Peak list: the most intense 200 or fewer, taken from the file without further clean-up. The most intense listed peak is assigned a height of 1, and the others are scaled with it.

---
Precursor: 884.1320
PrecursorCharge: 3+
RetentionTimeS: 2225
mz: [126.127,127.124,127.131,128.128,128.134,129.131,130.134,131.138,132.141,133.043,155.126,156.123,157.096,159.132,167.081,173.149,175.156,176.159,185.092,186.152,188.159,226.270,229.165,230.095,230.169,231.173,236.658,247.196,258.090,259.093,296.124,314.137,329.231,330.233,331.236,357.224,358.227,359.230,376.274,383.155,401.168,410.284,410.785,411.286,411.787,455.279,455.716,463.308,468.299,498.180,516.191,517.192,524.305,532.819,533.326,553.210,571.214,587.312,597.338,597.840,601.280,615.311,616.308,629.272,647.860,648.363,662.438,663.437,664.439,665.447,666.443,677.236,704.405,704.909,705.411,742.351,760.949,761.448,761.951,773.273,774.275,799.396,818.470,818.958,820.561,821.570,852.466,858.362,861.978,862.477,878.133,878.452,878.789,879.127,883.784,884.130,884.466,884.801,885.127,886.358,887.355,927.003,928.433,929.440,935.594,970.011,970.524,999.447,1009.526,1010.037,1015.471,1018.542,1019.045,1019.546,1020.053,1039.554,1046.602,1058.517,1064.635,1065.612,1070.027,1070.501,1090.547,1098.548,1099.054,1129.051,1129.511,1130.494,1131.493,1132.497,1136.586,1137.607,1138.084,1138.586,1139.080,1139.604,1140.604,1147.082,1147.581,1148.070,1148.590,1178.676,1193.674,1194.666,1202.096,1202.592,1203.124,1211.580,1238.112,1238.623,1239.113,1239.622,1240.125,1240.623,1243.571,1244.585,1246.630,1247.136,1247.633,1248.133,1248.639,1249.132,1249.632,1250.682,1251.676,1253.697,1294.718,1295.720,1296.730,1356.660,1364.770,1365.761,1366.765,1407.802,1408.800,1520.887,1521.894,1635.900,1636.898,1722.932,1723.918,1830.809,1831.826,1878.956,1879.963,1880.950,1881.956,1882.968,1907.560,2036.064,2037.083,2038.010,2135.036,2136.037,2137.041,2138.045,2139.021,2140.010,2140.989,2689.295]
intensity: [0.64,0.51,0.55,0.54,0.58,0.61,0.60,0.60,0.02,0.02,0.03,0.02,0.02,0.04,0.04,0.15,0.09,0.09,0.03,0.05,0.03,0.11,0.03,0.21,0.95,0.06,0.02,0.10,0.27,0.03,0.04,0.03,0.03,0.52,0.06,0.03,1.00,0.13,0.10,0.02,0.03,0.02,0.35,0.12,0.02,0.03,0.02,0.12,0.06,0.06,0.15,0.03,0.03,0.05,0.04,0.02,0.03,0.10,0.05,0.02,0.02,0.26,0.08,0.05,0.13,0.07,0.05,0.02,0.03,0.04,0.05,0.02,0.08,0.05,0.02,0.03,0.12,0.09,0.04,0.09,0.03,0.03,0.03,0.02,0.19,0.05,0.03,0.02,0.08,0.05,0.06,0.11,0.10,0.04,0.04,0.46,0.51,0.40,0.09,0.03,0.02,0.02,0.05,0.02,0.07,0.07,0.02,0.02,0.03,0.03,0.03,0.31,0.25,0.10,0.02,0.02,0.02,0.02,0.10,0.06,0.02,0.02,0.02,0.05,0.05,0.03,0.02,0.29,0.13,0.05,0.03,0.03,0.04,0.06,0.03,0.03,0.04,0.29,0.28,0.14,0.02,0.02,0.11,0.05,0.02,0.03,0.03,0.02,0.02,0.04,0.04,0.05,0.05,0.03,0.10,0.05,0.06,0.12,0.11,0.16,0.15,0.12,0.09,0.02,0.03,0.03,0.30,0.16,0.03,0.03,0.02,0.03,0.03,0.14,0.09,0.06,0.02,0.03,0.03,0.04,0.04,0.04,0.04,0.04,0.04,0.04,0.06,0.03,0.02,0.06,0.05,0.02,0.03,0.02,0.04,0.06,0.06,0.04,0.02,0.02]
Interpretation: [TMT6plex]-QPC[Carbamidomethyl]PSESDIITEEDK[TMT6plex]SK[TMT6plex]
Assignment confidence: 0.99
Explained intensity: 79%
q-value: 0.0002
Source protein: PC4 and SFRS1-interacting protein (PSIP1, O75475)
Species: Homo sapiens
Residues whose order the peaks leave open: none
Peak annotations: b1 = 358.227, cleaved tag = 230.169, reporter ion = 126.127, reporter ion = 129.131, reporter ion = 130.134, reporter ion = 131.138, reporter ion = 128.134, reporter ion = 127.131, reporter ion = 128.128, a1 = 330.233, parent^3 13C = 884.466, reporter ion = 127.124, parent^3 = 884.130, parent^3 13C2 = 884.801, y3^2 = 410.785, y14^2 = 1018.542, y7 = 1294.718, b8 = 1130.494, y16^2 = 1147.082, y16^2 13C = 1147.581, PC[Carbamidomethyl] internal = 258.090, b3 = 615.311, y14^2 13C = 1019.045, PC[Carbamidomethyl]-28 internal = 230.095, y3 = 820.561, y7 13C = 1295.720, PSESD internal = 516.191, y8 = 1407.802, b1 13C = 359.230, y7^2 = 647.860, b8 13C = 1131.493, y9^2 = 760.949, y2 = 463.308, y3^2 13C = 411.286, y6 = 1193.674, parent-17^3 = 878.452, y5 = 1064.635, b9 = 1243.571, y1 = 376.274, y14^2 13C2 = 1019.546, parent-17^3 13C = 878.789, a3 = 587.312, y9^2 13C = 761.448, y8 13C = 1408.800, y11^2 = 861.978, y8^2 = 704.405, y4 = 935.594, y7^2 13C = 648.363, y13^2 = 970.011, y9 = 1520.887, cleaved tag 13C = 231.173, parent-18^3 = 878.133, y4^2 = 468.299, y14 = 2036.064, y16-18^2 13C = 1138.586, a1 13C = 331.236, b9 13C = 1244.585, b6 = 928.433, PSESDI internal = 629.272, b8 13C2 = 1132.497, y15^2 13C = 1099.054, y8^2 13C = 704.909, y6^2 = 597.338, y3 13C = 821.570, y14 13C = 2037.083, y15^2 = 1098.548, y11^2 13C = 862.477, y5^2 = 532.819, y11 = 1722.932, y9^2 13C2 = 761.951, b14 = 1830.809, b14 13C = 1831.826, parent-17^3 13C2 = 879.127, PS-18 internal = 167.081, y16-18^2 = 1138.084, y10 = 1635.900, EE internal = 259.093, b5 = 799.396, PC[Carbamidomethyl]PSE internal = 571.214, y5-17^2 = 524.305, PSES internal = 401.168, y16-18^2 13C2 = 1139.080, b10 = 1356.660, y7 13C2 = 1296.730, PSESD internal 13C = 517.192, PS internal = 185.092, b7 = 1015.471, y14-18^2 = 1009.526, y10^2 = 818.470, b2 = 455.279, y10 13C = 1636.898, b16-18^2 = 1129.051, reporter ion 13C = 132.141, PS-28 internal = 157.096, y6^2 13C = 597.840, y9 13C = 1521.894, b6 13C = 929.440, y8^2 13C2 = 705.411, y14^2 13C3 = 1020.053, y3^2 13C2 = 411.787, imm. C(cam) = 133.043

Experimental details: Material from Homo sapiens was analysed. Experimental condition: strain: SaOS-2; material: osteosarcoma cells; tmt mix: MST4 overexpression and empty vector control, three replicates each. Protease for the digest: trypsin. MS2 spectra: HCD, acquired on Orbitrap Fusion.